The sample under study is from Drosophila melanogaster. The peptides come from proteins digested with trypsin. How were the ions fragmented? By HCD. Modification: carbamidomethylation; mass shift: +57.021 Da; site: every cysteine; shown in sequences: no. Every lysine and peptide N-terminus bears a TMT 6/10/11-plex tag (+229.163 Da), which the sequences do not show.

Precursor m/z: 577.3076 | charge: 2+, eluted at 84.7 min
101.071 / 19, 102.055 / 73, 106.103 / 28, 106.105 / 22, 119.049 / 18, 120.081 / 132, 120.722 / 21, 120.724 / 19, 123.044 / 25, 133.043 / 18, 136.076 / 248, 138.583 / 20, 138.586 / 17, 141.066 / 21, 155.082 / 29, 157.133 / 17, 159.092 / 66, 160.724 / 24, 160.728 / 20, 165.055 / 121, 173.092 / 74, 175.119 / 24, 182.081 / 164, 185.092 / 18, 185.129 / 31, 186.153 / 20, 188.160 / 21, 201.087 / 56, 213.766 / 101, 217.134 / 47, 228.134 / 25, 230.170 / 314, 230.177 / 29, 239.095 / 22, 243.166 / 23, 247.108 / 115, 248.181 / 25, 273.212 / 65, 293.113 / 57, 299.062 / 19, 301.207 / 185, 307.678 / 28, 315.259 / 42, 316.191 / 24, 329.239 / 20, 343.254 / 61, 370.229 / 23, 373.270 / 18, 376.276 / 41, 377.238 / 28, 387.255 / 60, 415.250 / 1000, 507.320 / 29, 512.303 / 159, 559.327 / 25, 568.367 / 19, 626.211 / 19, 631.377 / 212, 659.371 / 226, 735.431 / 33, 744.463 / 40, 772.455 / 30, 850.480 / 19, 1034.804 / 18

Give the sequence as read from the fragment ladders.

From precursor m/z 577.3076 and charge 2+, the neutral mass comes to 1152.601 Da.

Series: b; read from: N-terminus; start: a proton (1.007):
b1 301.207: +300.200 = A with the terminal +229.16
b2 415.250: +114.043 = N
b3 512.303: +97.053 = P
b4 659.371: +147.068 = F
b5 772.455: +113.084 = L/I
From the final b ion to the full peptide (MH+, water subtracted): 363.14 = residues not identified by this step

Together the steps give ANPFL{363.14}, with each open stretch written as its mass. L is written for L/I.

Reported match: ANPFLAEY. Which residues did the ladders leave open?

The gap of 363.14 is AEY, calculated 363.143.
Peptide mass: 1152.602 Da (calculated).

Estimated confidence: 0.98
What each peak is: 102.055: imm E, 120.081: imm F, 136.076: imm Y, 157.133: internal LA-CO, 173.092: internal AE-CO, 182.081: y1, 185.129: internal LA, 201.087: internal AE, 230.170: whole tag, 273.212: a1, 293.113: y2-H2O, 301.207: b1, 387.255: a2, 415.250: b2, 512.303: b3, 631.377: a4, 659.371: b4, 744.463: a5, 772.455: b5